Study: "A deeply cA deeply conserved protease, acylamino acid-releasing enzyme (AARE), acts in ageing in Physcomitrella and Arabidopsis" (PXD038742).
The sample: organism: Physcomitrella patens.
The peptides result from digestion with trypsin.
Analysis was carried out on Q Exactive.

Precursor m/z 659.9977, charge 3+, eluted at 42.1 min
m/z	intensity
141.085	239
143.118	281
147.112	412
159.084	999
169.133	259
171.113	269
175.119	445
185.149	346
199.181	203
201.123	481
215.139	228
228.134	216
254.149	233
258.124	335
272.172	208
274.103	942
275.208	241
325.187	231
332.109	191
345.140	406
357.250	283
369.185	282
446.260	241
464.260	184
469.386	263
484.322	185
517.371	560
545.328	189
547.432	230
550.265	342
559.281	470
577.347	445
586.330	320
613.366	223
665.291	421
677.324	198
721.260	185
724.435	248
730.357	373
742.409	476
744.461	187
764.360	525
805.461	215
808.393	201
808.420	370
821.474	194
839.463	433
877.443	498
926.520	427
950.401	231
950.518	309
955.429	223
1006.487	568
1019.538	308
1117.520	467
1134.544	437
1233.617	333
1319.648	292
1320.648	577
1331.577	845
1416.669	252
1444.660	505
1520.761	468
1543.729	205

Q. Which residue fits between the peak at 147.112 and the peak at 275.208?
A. The peaks are 128.096 apart, matching lysine (K) with residue mass 128.095.

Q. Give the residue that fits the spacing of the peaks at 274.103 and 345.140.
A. Gap 71.037: alanine (A), residue mass 71.037.

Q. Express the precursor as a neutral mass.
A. It is 1976.971 Da, since (m/z − 1.00728) × 3 gives that value.

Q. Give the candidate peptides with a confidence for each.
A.
  TGDAISLSVQELVDC[Carbamidomethyl]DKK - 99%

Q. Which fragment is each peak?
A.
mz,ion
147.112,y1
274.103,b3
275.208,y2
345.140,b4
550.265,y4
665.291,y5
764.360,y6
808.420,y14-H2O²⁺
877.443,y7
1006.487,y8
1117.520,y9-NH3
1134.544,y9
1233.617,y10
1320.648,y11
1520.761,y13

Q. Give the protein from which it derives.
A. Granulins domain-containing protein (LOC112296134, A9TQW9, Physcomitrium patens), residues 174 to 191.